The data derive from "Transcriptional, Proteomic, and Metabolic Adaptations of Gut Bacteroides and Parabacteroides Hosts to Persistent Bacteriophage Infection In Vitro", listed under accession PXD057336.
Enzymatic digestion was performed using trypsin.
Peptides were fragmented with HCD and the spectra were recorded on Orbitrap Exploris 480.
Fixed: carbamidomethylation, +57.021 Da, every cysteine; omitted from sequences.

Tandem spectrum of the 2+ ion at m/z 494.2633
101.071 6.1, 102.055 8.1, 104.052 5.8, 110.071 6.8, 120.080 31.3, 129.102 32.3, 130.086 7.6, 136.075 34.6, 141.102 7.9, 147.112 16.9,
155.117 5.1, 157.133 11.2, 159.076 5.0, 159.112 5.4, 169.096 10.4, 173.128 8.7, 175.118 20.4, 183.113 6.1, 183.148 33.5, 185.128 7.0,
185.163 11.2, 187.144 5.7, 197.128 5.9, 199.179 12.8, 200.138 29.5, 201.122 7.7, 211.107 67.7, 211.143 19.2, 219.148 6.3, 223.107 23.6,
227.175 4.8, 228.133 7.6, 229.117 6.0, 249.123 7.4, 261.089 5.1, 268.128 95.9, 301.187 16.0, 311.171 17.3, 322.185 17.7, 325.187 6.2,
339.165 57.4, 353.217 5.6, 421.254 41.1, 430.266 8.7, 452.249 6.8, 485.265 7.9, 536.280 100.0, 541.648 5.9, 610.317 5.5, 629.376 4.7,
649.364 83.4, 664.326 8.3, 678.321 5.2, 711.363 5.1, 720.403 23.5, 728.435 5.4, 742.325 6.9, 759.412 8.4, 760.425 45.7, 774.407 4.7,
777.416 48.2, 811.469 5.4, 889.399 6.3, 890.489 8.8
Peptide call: LN[Ammonia-loss]GALDVFR
Assignment confidence: 75%
Measured neutral mass: 986.512 Da
Peak assignments:
536.280	y4
268.128	b3
649.364	y5
211.107	b2
339.165	b4
777.416	y7
421.254	y3
120.080	F immonium
720.403	y6
175.118	y1
322.185	y2
311.171	a4
157.133	int AL-CO
759.412	y7-H2O
201.122	int LD-CO
185.128	int AL
452.249	b5
325.187	y5++
183.113	a2
229.117	int LD